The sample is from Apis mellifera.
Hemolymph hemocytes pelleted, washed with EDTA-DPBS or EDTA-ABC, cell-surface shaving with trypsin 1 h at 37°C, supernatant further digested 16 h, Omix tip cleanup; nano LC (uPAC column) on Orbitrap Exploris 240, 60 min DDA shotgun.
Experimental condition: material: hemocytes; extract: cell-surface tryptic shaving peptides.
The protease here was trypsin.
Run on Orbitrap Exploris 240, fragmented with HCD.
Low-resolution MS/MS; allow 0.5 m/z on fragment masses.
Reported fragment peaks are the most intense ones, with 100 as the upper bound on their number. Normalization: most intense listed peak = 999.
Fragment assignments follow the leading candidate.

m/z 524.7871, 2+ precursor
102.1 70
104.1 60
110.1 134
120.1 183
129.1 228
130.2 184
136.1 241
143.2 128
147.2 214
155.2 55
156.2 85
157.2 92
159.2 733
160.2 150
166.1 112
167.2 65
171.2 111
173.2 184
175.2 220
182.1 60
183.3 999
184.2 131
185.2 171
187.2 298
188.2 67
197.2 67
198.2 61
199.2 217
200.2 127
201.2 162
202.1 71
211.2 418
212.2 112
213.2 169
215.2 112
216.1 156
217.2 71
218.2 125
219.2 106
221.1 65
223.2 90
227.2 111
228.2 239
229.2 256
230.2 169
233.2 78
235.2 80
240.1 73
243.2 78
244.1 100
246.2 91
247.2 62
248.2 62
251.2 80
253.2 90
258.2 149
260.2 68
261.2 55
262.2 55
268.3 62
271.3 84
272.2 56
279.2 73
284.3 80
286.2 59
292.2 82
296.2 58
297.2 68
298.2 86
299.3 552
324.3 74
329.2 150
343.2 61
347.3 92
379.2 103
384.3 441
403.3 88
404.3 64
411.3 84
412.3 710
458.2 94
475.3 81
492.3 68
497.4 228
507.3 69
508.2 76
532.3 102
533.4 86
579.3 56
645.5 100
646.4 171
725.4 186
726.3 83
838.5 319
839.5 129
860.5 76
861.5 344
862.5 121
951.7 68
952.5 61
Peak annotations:
m/z 183.3: a2
m/z 211.2: b2
m/z 838.5: y7
m/z 136.1: Imm-Y
m/z 129.1: y1-H2O
m/z 147.2: y1
m/z 725.4: y6
m/z 201.2: y2-NH3
m/z 329.2: y3-H2O
m/z 839.5: y7 iso1
m/z 218.2: y2
m/z 347.3: y3
m/z 411.3: b4
m/z 726.3: y6 iso1
m/z 475.3: y4
m/z 324.3: b3
m/z 951.7: y8
m/z 296.2: a3
Assignment: PIISYQEAK (near certain, 99%)
Molecular formula: C48H77N11O15
Theoretical neutral mass: 1047.5601 Da
Explained intensity: 25%
Backbone bonds with an ion: 8 of 8
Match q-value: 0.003
Source protein: Apolipophorins (LOC408961, A0A7M7SQ18)
Location: 3157-3165
Species: Apis mellifera